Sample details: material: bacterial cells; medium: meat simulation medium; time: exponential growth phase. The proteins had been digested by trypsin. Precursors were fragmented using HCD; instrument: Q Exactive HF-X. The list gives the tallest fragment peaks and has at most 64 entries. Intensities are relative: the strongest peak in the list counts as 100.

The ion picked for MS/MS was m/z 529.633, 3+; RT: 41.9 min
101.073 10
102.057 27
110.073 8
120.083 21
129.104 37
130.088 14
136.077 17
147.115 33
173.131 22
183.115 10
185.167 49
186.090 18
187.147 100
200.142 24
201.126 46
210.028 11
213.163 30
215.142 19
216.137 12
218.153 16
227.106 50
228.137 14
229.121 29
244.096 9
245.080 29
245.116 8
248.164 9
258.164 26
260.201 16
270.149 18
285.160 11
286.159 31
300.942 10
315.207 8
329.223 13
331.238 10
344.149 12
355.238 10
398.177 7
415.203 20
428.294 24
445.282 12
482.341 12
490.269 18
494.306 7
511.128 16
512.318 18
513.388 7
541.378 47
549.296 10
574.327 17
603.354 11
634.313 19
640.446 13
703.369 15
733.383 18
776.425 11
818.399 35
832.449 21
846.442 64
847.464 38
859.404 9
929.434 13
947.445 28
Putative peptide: SKVLIVEDEENLAK [firm, 99%]
PTMs: none
Theoretical neutral mass: 1585.8563 Da
Explained intensity: 33%
Backbone bonds with an ion: 12 of 13
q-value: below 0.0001
Protein: Response regulator transcription factor (KII88_01645, A0AB35FXG9)
Location: 2-15
Protein's organism: Leuconostoc gelidum
Precursor neutral mass: 1585.877 Da
Order taken from the database: S1-K2
Peak assignments:
- y1, 147.115
- y2, 218.153
- y3, 331.238
- y4, 445.282
- y5, 574.327
- y6, 703.369
- y7, 818.399
- y8, 947.445
- b2, 216.137
- b3, 315.207
- b4, 428.294
- b5, 541.378
- b6, 640.446
- y1-18, 129.104
- y1-17, 130.088
- y2-18, 200.142
- y2-17, 201.126
- y8-18, 929.434
- int VED, 344.149
- Imm-E, 102.057